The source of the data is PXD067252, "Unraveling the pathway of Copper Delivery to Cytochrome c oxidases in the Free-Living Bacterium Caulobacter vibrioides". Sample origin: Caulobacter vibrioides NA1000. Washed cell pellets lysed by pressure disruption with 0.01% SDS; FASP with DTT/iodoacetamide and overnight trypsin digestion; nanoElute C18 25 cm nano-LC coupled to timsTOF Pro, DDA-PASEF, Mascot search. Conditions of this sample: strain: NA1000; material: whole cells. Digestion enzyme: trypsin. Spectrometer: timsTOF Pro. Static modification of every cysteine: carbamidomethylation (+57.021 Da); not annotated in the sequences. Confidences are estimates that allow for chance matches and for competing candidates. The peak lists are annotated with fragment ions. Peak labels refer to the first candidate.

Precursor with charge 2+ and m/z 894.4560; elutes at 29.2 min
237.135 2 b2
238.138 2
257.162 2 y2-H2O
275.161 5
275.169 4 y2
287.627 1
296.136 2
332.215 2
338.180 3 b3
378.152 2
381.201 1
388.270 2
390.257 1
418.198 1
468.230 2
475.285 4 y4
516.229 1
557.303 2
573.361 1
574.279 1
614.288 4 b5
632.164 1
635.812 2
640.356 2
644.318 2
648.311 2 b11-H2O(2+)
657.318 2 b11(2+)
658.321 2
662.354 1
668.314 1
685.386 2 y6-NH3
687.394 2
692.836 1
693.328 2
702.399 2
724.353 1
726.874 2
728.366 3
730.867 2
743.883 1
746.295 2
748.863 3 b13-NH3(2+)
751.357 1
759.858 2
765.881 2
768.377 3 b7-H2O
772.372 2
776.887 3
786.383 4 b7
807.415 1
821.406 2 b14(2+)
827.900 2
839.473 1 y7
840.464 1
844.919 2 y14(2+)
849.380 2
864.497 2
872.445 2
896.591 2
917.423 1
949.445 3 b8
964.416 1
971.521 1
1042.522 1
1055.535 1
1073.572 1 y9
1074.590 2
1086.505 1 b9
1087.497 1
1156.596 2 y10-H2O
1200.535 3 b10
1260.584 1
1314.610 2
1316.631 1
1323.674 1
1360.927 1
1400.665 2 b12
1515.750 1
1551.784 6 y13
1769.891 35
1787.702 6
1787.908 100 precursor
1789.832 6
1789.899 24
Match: VHTEFTAYHNISLQK
Confidence in the match: tentative
Alternative assignments: VHTEFTAYHNLSLQK [tentative]
The sequence fits with Ile and with Leu.
Precursor neutral mass: 1786.897 Da